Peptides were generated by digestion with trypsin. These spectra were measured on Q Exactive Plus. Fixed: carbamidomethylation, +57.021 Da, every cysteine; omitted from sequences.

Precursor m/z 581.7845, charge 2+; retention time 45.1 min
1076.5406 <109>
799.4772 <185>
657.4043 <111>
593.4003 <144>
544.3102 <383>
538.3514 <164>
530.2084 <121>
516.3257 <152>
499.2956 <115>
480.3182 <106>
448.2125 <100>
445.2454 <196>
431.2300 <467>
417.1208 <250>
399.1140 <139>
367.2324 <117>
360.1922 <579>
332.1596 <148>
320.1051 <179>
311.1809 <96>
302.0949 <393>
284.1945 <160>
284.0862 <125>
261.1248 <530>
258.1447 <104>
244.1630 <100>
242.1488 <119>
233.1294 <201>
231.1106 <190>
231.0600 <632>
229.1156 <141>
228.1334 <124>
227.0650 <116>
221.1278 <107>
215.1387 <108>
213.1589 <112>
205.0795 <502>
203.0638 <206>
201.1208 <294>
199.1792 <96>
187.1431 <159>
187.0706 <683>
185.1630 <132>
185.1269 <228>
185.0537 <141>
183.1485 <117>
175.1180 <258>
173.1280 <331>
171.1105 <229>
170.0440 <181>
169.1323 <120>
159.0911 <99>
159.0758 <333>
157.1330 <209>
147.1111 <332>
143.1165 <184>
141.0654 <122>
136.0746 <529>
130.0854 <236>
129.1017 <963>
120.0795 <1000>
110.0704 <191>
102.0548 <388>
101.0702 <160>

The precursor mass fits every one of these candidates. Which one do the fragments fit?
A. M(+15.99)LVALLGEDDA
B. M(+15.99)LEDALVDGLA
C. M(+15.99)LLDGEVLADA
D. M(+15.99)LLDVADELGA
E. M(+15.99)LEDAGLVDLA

Candidate A: M(+15.99)LVALLGEDDA. Tally of matched b and y ions: 7 for A, 1 for B, 2 for C, 1 for D and 1 for E.

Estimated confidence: confident
Annotated peaks: 102.0548: E immonium | 187.0706: y2-H2O | 205.0795: y2 | 233.1294: a2 | 261.1248: b2 | 284.1945: internal LVA | 302.0949: y3-H2O | 320.1051: y3 | 360.1922: b3 | 367.2324: b4-CH4SO | 417.1208: internal GEDD | 431.2300: b4 | 544.3102: b5 | 593.4003: b6-CH4SO | 657.4043: b6